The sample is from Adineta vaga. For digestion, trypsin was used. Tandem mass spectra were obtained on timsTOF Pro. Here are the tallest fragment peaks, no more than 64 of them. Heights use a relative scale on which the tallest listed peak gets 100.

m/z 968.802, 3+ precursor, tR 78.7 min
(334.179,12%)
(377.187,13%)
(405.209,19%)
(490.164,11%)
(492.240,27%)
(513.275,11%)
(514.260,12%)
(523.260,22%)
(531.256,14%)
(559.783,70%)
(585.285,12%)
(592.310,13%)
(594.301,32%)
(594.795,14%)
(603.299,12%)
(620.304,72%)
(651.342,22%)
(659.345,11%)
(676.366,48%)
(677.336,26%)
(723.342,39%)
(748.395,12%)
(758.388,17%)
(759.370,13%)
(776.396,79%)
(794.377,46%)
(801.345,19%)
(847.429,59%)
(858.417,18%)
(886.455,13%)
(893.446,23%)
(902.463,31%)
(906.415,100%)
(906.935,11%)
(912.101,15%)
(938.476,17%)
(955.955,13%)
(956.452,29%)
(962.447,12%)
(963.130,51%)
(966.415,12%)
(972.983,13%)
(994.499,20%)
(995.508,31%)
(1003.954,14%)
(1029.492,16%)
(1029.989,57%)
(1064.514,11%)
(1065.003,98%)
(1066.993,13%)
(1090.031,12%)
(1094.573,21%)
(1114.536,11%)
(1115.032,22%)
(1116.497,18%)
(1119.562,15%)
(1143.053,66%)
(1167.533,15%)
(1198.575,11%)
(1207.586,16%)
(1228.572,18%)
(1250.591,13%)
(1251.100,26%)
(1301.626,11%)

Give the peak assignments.
603.299 y5 | 962.447 y8 | 801.345 y14++ | 906.415 y16++ | 955.955 y17++ | 1065.003 y19++ | 1114.536 y20++ | 1143.053 y21++ | 1250.591 y23++ | 912.101 y25+++ | 334.179 b3 | 405.209 b4 | 492.240 b5 | 620.304 b6 | 677.336 b7 | 776.396 b8 | 847.429 b9 | 994.499 b10 | 1029.492 b20++ | 585.285 y5-H2O | 1116.497 y10-H2O | 1198.575 y22-NH3++ | 758.388 b8-H2O | 759.370 b8-NH3 | 592.310 a6 | 748.395 a8 | 963.130 precursor-NH3+++ | 956.452 y17++ 13C | 1115.032 y20++ 13C | 1251.100 y23++ 13C

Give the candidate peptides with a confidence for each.
IGYASQGVAFVPISGWHGDN[Deamidated]MIEPTEK, probability 0.95